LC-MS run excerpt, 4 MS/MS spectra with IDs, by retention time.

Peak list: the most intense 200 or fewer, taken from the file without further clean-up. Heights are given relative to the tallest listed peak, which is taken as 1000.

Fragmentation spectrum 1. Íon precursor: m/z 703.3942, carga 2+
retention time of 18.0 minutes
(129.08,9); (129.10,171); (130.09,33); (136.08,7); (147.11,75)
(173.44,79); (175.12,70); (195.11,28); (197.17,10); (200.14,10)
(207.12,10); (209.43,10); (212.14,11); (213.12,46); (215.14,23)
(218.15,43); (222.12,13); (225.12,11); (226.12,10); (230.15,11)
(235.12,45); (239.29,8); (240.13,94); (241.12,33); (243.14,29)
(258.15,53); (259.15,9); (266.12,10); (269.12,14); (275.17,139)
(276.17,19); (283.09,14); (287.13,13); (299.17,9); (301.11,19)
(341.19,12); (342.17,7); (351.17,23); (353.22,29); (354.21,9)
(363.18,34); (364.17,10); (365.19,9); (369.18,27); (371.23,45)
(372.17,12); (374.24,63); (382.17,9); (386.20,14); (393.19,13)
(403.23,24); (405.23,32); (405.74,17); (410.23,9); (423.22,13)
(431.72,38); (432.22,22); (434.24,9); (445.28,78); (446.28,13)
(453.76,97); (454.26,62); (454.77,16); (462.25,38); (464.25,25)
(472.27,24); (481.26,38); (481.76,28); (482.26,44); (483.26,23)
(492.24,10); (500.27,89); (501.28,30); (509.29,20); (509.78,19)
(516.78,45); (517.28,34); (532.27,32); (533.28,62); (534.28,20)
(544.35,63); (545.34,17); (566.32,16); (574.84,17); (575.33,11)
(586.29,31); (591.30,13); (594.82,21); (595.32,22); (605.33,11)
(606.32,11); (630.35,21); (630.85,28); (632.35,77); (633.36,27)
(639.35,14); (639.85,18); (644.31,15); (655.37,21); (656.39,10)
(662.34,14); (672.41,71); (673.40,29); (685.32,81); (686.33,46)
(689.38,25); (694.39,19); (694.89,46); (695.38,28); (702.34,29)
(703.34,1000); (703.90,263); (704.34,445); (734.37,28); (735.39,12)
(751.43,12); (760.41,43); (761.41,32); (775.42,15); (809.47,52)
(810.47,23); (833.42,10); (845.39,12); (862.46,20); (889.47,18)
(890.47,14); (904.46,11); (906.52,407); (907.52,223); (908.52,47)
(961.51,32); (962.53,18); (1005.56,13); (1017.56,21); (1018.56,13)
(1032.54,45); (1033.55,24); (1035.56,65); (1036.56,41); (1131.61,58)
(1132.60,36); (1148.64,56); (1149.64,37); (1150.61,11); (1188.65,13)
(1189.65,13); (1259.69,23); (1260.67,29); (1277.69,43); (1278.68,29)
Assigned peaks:
m/z 906.52: y9+
m/z 907.52: y9+ 13C
m/z 129.10: y1-H2O+
m/z 275.17: y3+
m/z 453.76: y9++
m/z 240.13: b2-H2O+
m/z 500.27: b4+
m/z 445.28: y5+
m/z 632.35: int PHQVAV
m/z 147.11: y1+
m/z 672.41: y7+
m/z 1035.56: y10+
m/z 374.24: y4+
m/z 544.35: y6+
m/z 533.28: int PHQVA
m/z 454.26: y9++ 13C
m/z 1131.61: b10+
m/z 1148.64: y11+
m/z 258.15: b2+
m/z 809.47: y8+
m/z 908.52: y9+ 13C2
m/z 694.89: parent-NH3++
m/z 235.12: int PH
m/z 516.78: b9++
m/z 1032.54: b9+
m/z 371.23: b3+
m/z 482.26: b4-H2O+
m/z 218.15: y2+
m/z 1277.69: y12+
m/z 1036.56: y10+ 13C
m/z 462.25: int PHQV
m/z 481.26: b8++
m/z 431.72: b7++
m/z 1149.64: y11+ 13C
m/z 363.18: int PHQ
m/z 517.28: b9++ 13C
m/z 130.09: y1-NH3+
m/z 241.12: b2-NH3+
m/z 405.23: y8++
m/z 961.51: b8+
m/z 501.28: b4+ 13C
m/z 353.22: b3-H2O+
m/z 243.14: int EL
m/z 1260.67: y12-NH3+
m/z 630.85: b12++ 13C
m/z 695.38: parent-NH3++ 13C
m/z 481.76: b8++ 13C
m/z 633.36: int PHQVAV 13C
m/z 1033.55: b9+ 13C
m/z 810.47: y8+ 13C
m/z 483.26: b4-H2O+ 13C
m/z 1259.69: b12+
m/z 215.14: int EL-CO
m/z 595.32: b11++ 13C
m/z 432.22: b7++ 13C
m/z 630.35: b12++
m/z 655.37: y7-NH3+
m/z 1017.56: y10-H2O+
m/z 594.82: b11++
m/z 862.46: b7+
m/z 534.28: int PHQVA 13C
m/z 509.29: y10-H2O++
m/z 509.78: y10-NH3++
m/z 694.39: parent-H2O++
m/z 276.17: y3+ 13C
m/z 639.85: y12++ 13C
m/z 405.74: y8++ 13C
m/z 566.32: b10++
m/z 639.35: y12++
m/z 1018.56: y10-H2O+ 13C
m/z 1189.65: b11+ 13C
m/z 1188.65: b11+
m/z 423.22: b7-NH3++
m/z 446.28: y5+ 13C
m/z 225.12: int EL-H2O
m/z 230.15: a2+
m/z 200.14: y2-H2O+
m/z 207.12: int PH-CO
m/z 266.12: int HQ
m/z 364.17: int EPH
m/z 299.17: int QVA
m/z 259.15: b2+ 13C
m/z 365.19: int HQV
Candidates, best first:
#1 KELEPHQVAVGAK: 99%
Monoisotopic mass: 1404.7725 Da; Bonds covered: 12 of 12; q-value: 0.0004; Organism: Fusobacterium nucleatum; Precursor neutral mass: 1404.774 Da

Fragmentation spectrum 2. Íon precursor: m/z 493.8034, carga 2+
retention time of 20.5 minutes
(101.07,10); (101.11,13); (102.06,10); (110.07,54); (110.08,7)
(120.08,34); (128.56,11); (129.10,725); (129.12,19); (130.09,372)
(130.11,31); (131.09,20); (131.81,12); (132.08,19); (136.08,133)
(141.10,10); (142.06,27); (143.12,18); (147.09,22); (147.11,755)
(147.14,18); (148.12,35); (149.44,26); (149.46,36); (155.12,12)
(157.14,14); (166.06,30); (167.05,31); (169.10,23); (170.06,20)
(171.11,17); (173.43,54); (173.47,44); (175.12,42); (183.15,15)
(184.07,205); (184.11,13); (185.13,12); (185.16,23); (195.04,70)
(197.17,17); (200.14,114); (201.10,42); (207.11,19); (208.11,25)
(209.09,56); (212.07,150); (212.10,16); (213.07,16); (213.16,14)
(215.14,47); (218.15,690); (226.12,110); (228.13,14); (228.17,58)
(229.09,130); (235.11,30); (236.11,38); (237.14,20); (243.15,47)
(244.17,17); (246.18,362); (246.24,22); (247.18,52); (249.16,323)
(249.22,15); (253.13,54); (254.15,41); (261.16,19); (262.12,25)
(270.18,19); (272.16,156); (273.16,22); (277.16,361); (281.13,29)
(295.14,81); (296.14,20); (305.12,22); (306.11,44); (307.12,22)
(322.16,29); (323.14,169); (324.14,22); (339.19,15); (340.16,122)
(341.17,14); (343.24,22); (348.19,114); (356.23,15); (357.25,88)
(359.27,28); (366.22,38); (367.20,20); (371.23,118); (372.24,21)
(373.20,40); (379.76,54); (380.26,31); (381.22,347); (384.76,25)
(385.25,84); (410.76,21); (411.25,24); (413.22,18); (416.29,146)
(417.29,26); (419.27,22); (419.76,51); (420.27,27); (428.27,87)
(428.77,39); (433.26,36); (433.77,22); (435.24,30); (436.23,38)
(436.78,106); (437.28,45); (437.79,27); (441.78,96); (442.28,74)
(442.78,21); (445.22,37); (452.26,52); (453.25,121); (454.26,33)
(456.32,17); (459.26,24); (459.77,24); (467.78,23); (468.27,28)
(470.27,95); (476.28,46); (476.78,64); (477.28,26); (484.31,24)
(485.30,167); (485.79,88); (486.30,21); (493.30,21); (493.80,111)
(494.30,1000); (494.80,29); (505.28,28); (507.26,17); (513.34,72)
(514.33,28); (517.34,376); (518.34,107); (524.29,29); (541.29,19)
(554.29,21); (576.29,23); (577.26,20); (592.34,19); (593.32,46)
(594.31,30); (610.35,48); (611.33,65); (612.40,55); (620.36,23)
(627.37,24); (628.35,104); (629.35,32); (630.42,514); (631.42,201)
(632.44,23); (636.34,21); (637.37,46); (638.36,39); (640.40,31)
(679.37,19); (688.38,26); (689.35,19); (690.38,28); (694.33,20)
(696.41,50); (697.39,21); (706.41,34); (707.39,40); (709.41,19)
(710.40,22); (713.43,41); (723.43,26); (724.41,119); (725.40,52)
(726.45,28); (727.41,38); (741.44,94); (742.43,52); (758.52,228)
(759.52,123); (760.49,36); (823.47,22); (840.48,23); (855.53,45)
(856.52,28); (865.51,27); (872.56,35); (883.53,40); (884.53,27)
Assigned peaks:
m/z 147.11: y1+
m/z 129.10: y1-H2O+
m/z 630.42: y6+
m/z 517.34: y5+
m/z 130.09: y1-NH3+
m/z 246.18: y2+
m/z 277.16: b5-H2O++
m/z 758.52: y7+
m/z 631.42: y6+ 13C
m/z 485.30: parent-NH3++
m/z 272.16: int LTG
m/z 212.07: b2-NH3+
m/z 416.29: y4+
m/z 229.09: b2+
m/z 759.52: y7+ 13C
m/z 340.16: b3-NH3+
m/z 453.25: b4-NH3+
m/z 724.41: b7-NH3+
m/z 493.80: parent++
m/z 518.34: y5+ 13C
m/z 436.78: y8++
m/z 470.27: b4+
m/z 741.44: b7+
m/z 428.27: y8-NH3++
m/z 385.25: int LTGI
m/z 228.17: y2-H2O+
m/z 379.76: y7++
m/z 247.18: y2+ 13C
m/z 452.26: b4-H2O+
m/z 742.43: b7+ 13C
m/z 215.14: int LT
m/z 243.15: int NK
m/z 437.28: y8++ 13C
m/z 855.53: y8-NH3+
m/z 201.10: a2+
m/z 254.15: int LTG-H2O
m/z 428.77: y8-NH3++ 13C
m/z 148.12: y1+ 13C
m/z 872.56: y8+
m/z 130.11: y1-H2O+ 13C
m/z 380.26: y7++ 13C
m/z 359.27: y3+
m/z 437.79: y8++ 13C2
m/z 417.29: y4+ 13C
m/z 823.47: b8-NH3+
m/z 343.24: int KLT
m/z 554.29: b5-NH3+
m/z 131.09: y1-NH3+ 13C
m/z 270.18: int GIV
m/z 213.07: b2-NH3+ 13C
m/z 101.11: imm. K
Candidates, best first:
#1 NNKLTGIVK: 99%
Monoisotopic mass: 985.5920 Da; Bonds covered: 8 of 8; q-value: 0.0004; Organism: Fusobacterium nucleatum; Precursor neutral mass: 985.592 Da

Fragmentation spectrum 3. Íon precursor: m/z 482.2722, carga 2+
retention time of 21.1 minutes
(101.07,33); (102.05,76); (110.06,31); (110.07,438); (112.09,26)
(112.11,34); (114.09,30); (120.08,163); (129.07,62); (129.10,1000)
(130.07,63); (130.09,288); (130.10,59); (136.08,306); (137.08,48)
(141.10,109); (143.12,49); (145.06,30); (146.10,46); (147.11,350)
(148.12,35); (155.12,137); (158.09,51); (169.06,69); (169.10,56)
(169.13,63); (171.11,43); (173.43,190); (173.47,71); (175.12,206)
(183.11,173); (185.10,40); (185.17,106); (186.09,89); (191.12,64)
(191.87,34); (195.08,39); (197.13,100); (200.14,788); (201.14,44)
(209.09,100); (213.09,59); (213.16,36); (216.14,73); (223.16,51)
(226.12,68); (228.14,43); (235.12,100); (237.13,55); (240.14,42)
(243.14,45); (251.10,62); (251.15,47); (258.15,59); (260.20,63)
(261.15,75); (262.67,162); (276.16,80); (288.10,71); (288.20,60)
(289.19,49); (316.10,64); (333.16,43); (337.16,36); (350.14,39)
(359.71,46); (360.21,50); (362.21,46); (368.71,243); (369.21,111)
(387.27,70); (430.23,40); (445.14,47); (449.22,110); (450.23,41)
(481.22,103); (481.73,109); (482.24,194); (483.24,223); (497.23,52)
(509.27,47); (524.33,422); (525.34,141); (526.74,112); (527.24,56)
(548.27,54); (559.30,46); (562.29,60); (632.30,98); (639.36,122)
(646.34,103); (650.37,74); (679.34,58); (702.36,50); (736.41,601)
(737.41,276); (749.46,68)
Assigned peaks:
m/z 200.14: a2+
m/z 736.41: y6+
m/z 110.07: imm. H
m/z 524.33: y4+
m/z 737.41: y6+ 13C
m/z 368.71: y6++
m/z 175.12: y1+
m/z 262.67: y4++
m/z 525.34: y4+ 13C
m/z 639.36: y5+
m/z 449.22: int PDHV
m/z 387.27: y3+
m/z 288.20: y2+
m/z 158.09: y1-NH3+
m/z 359.71: y6-H2O++
m/z 201.14: a2+ 13C
m/z 228.14: b2+
m/z 112.09: imm. R-NH3
Candidates, best first:
#1 NIPDHVIR: 99%
Monoisotopic mass: 962.5298 Da; Bonds covered: 6 of 7; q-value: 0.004; Organism: Fusobacterium nucleatum; Precursor neutral mass: 962.530 Da

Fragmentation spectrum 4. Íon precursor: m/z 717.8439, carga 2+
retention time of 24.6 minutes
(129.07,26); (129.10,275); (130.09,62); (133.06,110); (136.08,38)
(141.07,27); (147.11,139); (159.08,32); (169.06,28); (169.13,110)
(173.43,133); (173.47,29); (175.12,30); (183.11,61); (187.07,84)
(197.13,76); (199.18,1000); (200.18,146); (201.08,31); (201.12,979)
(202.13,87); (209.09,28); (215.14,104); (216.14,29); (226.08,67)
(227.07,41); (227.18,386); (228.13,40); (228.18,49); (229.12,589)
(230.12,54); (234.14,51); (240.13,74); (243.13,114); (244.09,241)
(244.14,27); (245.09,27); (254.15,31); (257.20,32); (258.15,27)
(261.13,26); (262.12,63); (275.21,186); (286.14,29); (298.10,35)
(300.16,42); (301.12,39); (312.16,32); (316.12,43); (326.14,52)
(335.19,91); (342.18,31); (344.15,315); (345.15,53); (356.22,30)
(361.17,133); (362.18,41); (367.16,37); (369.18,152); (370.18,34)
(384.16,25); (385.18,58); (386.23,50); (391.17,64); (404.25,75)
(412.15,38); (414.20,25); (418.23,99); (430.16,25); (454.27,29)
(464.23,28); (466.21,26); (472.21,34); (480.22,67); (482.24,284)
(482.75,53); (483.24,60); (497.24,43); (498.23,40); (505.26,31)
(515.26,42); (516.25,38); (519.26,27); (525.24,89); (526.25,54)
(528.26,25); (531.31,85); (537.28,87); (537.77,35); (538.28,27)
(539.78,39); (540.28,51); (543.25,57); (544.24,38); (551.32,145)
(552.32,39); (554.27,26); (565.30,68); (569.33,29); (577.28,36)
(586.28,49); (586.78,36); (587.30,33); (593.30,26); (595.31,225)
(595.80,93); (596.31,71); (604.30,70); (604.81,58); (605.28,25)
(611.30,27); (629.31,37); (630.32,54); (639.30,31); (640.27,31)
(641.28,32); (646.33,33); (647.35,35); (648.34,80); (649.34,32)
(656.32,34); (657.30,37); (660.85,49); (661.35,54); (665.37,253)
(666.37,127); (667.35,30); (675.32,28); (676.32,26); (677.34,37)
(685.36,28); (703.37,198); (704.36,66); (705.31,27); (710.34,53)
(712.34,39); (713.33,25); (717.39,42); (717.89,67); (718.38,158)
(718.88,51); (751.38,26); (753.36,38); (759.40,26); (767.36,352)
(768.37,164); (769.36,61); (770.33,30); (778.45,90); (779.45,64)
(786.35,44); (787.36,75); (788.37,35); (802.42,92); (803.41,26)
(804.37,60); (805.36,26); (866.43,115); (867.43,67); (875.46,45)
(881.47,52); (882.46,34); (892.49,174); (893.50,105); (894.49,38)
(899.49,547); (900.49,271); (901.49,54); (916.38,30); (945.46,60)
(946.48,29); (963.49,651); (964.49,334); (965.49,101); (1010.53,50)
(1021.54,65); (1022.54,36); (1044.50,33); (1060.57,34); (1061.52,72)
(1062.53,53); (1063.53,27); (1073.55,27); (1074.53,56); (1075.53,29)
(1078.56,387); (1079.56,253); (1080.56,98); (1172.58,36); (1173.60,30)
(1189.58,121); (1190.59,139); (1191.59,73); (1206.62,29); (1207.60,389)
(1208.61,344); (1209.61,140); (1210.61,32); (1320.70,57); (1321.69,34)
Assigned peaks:
m/z 201.12: a2+
m/z 963.49: y9+
m/z 229.12: b2+
m/z 899.49: y9-CH4SO+
m/z 767.36: y7+
m/z 964.49: y9+ 13C
m/z 344.15: b3+
m/z 482.24: y9++
m/z 129.10: y1-H2O+
m/z 900.49: y9-CH4SO+ 13C
m/z 595.31: y5+
m/z 703.37: y7-CH4SO+
m/z 768.37: y7+ 13C
m/z 369.18: int PVGD
m/z 147.11: y1+
m/z 866.43: y8+
m/z 965.49: y9+ 13C2
m/z 418.23: y4-CH4SO+
m/z 335.19: y3+
m/z 202.13: a2+ 13C
m/z 537.28: y10-H2O++
m/z 531.31: y5-CH4SO+
m/z 596.31: y5+ 13C
m/z 867.43: y8+ 13C
m/z 130.09: y1-NH3+
m/z 945.46: y9-H2O+
m/z 1074.53: y10-NH3+
m/z 901.49: y9-CH4SO+ 13C2
m/z 230.12: b2+ 13C
m/z 345.15: b3+ 13C
m/z 710.34: y6+
m/z 326.14: b3-H2O+
m/z 234.14: y2+
m/z 472.21: b4+
m/z 254.15: int PVG
m/z 1075.53: y10-NH3+ 13C
m/z 286.14: int GDI
m/z 216.14: y2-H2O+
m/z 1073.55: y10-H2O+
Candidates, best first:
#1 DLDQPVGDIM(+15.99)TSK: 99%
Monoisotopic mass: 1433.6708 Da; Bonds covered: 10 of 12; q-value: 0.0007; Organism: Fusobacterium nucleatum; Precursor neutral mass: 1433.673 Da
Probable second peptide in the scan: LLEGENINFEKK (2+, m/z 717.39): b2+ 227.18, y2+ 275.21, b3+ 356.22, y3+ 404.25, y4+ 551.32, y5+ 665.37, y6+ 778.45, y7+ 892.49, y8+ 1021.54, y9+ 1078.56, y10+ 1207.60

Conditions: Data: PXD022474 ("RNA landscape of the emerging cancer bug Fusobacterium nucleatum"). Taxon: Fusobacterium nucleatum subsp. nucleatum ATCC 23726. enzyme=trypsin. Instrument and fragmentation method: Orbitrap Fusion, HCD.